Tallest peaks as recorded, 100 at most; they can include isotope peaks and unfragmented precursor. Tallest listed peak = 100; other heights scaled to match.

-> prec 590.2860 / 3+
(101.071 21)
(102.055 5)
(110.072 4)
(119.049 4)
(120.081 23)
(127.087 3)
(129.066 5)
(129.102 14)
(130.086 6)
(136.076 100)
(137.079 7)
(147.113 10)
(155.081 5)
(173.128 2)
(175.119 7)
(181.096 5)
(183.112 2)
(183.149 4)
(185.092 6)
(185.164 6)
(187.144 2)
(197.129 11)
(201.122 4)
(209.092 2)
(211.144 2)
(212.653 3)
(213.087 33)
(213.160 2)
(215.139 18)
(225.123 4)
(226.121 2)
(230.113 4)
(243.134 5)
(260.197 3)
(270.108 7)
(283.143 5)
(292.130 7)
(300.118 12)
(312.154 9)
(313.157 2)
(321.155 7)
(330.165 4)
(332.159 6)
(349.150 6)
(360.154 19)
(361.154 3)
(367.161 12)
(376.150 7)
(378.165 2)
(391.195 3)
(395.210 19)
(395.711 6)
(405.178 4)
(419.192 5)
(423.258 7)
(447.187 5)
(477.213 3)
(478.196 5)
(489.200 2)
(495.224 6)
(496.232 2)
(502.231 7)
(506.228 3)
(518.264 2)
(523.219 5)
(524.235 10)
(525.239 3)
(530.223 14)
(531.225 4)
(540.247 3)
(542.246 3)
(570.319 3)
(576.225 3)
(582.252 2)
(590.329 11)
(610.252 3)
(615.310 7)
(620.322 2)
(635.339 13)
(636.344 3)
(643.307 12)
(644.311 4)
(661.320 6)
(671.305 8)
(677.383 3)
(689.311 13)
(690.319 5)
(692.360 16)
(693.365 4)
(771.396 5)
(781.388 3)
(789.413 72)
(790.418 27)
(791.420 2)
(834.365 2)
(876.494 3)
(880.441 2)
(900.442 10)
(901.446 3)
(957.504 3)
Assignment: ELSPDFYQPGPDYIK
Confidence: near certain, 99%
Formula: C83H117N17O26; Error: +0.3 ppm; Share of listed intensity explained: 78%; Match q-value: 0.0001; Species: Mus musculus; Measured neutral mass: 1767.836 Da; Residues whose order the peaks leave open: E1-L2, P4-D5, Y7-Q8, P11-D12
Fragment ions:
mz,ion
101.071,Imm-Q
102.055,a1
120.081,Imm-F
127.087,internal-PG-CO
129.102,y1-H2O
130.086,y1-NH3
136.076,Imm-Y
137.079,Imm-Y+i
147.113,y1
155.081,internal-PG
173.128,internal-LS-CO
183.112,internal-LS-H2O
185.092,internal-SP
201.122,internal-LS
213.087,internal-PD
215.139,a2
225.123,b2-H2O
243.134,b2
260.197,y2
270.108,internal-GPD
292.130,internal-YQ
300.118,internal-SPD
312.154,b3-H2O
313.157,b3-H2O+i
330.165,b3
360.154,internal-PDF
361.154,internal-PDF+i
367.161,internal-PGPD
376.150,internal-PDY
395.210,y7^2
395.711,y7^2+i
423.258,y3
447.187,internal-SPDF
523.219,internal-PDFY
524.235,b5-H2O
525.239,b5-H2O+i
530.223,internal-PGPDY
531.225,internal-PGPDY+i
542.246,b5
635.339,y5
636.344,y5+i
643.307,internal-PGPDYI
644.311,internal-PGPDYI+i
661.320,a6
671.305,b6-H2O
689.311,b6
690.319,b6+i
692.360,y6
693.365,y6+i
771.396,y7-H2O
789.413,y7
790.418,y7+i
791.420,y7+2i
834.365,b7-H2O
900.442,y8-NH3
901.446,y8-NH3+i

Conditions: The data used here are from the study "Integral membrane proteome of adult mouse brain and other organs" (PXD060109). The sample derives from Mus musculus. The sample: genotype: wild type; material: skeletal muscle; extract: integral membrane fraction (carbonate-extracted); time: adult. Protease used: trypsin.